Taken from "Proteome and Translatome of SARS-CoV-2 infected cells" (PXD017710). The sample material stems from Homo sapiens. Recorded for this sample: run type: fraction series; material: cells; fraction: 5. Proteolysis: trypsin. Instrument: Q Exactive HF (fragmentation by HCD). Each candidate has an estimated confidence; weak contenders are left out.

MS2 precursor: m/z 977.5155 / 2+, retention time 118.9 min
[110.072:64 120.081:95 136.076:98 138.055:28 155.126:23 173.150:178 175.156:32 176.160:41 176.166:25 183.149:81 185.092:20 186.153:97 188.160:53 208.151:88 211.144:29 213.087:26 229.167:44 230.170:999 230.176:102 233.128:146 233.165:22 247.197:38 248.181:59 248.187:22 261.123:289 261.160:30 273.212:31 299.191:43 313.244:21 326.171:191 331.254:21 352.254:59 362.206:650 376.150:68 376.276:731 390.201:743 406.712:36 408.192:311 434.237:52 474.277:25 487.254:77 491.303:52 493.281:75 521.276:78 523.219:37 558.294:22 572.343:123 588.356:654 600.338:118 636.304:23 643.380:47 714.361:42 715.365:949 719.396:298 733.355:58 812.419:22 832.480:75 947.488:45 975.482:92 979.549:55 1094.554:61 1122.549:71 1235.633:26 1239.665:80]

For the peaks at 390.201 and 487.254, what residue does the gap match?
The spacing of 97.053 matches proline (P), whose residue mass is 97.053.

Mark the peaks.
376.276 (y1); 491.303 (y2); 588.356 (y3); 719.396 (y4); 832.480 (y5); 979.549 (y6); 1239.665 (y8); 390.201 (b1); 487.254 (b2); 600.338 (b3); 715.365 (b4); 812.419 (b5); 975.482 (b6); 1122.549 (b7); 1235.633 (b8); 474.277 (y2-NH3); 362.206 (a1); 572.343 (a3); 947.488 (a6); 1094.554 (a7); 183.149 (PL-CO internal); 185.092 (DP-CO internal); 211.144 (PL internal); 213.087 (DP internal); 233.128 (PY-CO internal); 233.165 (FI-CO internal); 261.123 (PY internal); 261.160 (FI internal); 326.171 (PLD internal); 376.150 (DPY internal); 408.192 (PYF internal); 521.276 (PYFI internal); 523.219 (DPYF internal); 733.355 (PLDPYF internal); 120.081 (immonium F); 136.076 (immonium Y); 230.170 (intact tag)

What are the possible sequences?
[+229.1629]-C[+57.0215]PLDPYFIMPDK[+229.1629] [99%]